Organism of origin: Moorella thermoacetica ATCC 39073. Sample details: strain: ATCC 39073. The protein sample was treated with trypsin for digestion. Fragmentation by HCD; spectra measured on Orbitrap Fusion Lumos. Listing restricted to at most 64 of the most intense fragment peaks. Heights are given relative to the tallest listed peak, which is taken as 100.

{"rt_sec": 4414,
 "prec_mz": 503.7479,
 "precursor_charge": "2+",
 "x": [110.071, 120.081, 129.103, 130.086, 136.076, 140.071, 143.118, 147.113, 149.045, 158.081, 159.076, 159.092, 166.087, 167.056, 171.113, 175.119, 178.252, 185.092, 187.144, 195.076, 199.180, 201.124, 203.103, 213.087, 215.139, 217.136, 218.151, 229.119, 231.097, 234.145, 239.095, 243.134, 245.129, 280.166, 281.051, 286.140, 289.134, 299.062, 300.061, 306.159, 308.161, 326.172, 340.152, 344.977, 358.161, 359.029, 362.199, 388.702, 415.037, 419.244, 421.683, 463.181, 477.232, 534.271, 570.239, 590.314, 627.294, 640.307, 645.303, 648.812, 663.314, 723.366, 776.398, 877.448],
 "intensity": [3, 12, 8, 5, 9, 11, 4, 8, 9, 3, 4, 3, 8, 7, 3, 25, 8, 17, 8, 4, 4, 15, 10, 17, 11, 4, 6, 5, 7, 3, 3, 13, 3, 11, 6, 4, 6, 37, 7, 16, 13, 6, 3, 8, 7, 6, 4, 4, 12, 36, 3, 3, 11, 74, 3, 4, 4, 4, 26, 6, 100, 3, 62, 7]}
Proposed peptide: ETLEDLMR, 99%
Modified residues: none | Molecular formula: C41H71N11O16S | Calculated mass: 1005.4801 Da | Error: +1.1 ppm | Intensity explained: 61% | Cleavages seen: 7 of 7 | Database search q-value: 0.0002 | Precursor neutral mass: 1005.481 Da | Residues whose order the peaks leave open: none
Fragment annotation: [(663.314, "y5"), (534.271, "y4"), (776.398, "y6"), (419.244, "y3"), (645.303, "y5-H2O"), (175.119, "y1"), (213.087, "b2-H2O"), (306.159, "y2"), (201.124, "int. DL-CO"), (243.134, "int. LE"), (215.139, "int. TL"), (203.103, "a2"), (187.144, "int. TL-CO"), (231.097, "b2"), (358.161, "int. LED"), (877.448, "y7"), (326.172, "b3-H2O"), (289.134, "y2-NH3"), (229.119, "int. DL"), (388.702, "y6++"), (340.152, "int. LED-H2O"), (570.239, "b5-H2O")]